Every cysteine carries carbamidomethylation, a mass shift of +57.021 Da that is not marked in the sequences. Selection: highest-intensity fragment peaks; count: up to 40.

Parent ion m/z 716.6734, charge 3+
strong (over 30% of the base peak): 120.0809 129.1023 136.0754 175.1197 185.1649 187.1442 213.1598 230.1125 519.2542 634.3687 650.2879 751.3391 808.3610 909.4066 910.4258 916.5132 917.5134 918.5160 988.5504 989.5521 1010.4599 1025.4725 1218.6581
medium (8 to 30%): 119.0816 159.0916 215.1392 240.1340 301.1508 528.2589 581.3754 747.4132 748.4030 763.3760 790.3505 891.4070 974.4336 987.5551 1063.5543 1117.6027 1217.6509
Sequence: KVWAYDFDLTTGTMTNER - 99%
PTMs: none
Molecular formula: C95H142N24O31S
Monoisotopic mass: 2146.9994 Da
Mass error: -0.5 ppm
Matched intensity: 36%
Backbone bonds with an ion: 9 of 17
Source protein: Regucalcin (DPMN_192708, A0A9D4BFX8)
Position in protein: 171-188
Observed mass: 2146.998 Da
Residues the ladder does not order: K1-D6, F7-D8, T15-E17
Assigned peaks: 120.0809 = F immonium, 136.0754 = Y immonium, 159.0916 = W immonium, 175.1197 = y1+, 519.2542 = y4+, 650.2879 = y5+, 751.3391 = y6+, 763.3760 = b6+, 790.3505 = y7-H2O+, 808.3610 = y7+, 891.4070 = y8-H2O+, 909.4066 = y8+, 1010.4599 = y9+, 1025.4725 = b8+

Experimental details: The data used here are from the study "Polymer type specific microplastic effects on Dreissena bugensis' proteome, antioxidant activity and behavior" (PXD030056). Source species: Dreissena rostriformis bugensis. Experimental condition: material: digestive gland. The digest was prepared with trypsin. Data acquired on Q Exactive HF-X.